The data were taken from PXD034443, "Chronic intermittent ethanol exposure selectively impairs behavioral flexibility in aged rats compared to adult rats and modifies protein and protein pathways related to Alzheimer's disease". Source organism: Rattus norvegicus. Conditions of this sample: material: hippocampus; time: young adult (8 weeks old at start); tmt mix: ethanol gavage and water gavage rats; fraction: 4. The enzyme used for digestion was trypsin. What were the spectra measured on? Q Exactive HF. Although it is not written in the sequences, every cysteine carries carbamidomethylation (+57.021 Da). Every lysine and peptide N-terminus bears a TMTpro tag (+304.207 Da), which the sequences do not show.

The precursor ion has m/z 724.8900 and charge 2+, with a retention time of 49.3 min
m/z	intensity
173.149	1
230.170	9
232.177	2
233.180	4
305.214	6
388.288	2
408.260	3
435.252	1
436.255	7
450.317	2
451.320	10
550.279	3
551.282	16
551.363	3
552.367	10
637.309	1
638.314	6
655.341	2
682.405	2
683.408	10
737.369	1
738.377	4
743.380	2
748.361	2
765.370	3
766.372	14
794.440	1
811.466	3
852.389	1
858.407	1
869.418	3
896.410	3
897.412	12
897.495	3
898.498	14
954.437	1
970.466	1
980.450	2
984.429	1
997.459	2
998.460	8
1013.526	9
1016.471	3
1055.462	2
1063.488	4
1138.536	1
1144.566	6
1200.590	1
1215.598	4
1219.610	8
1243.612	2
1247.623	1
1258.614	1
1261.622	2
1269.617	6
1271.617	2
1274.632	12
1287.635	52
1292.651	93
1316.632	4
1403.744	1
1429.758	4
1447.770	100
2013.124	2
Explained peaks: 451.32 is y1; 552.37 is y2; 683.41 is y3; 811.47 is y4; 898.50 is y5; 1013.53 is y6; 436.26 is b1; 551.28 is b2; 638.31 is b3; 766.37 is b4; 897.41 is b5; 998.46 is b6; 794.44 is y4-17; 748.36 is b4-18; 980.45 is b6-18; 408.26 is a1; 738.38 is a4; 869.42 is a5; 970.47 is a6; 305.21 is whole tag
Leading candidate: MDSQMTK
Posterior probability: 99%
Mods: only the fixed ones | Elemental formula: C48[13C]14H107N11[15N]4O19S2 | Theoretical neutral mass: 1447.7660 Da | Share of listed intensity explained: 28% | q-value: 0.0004 | Precursor neutral mass: 1447.765 Da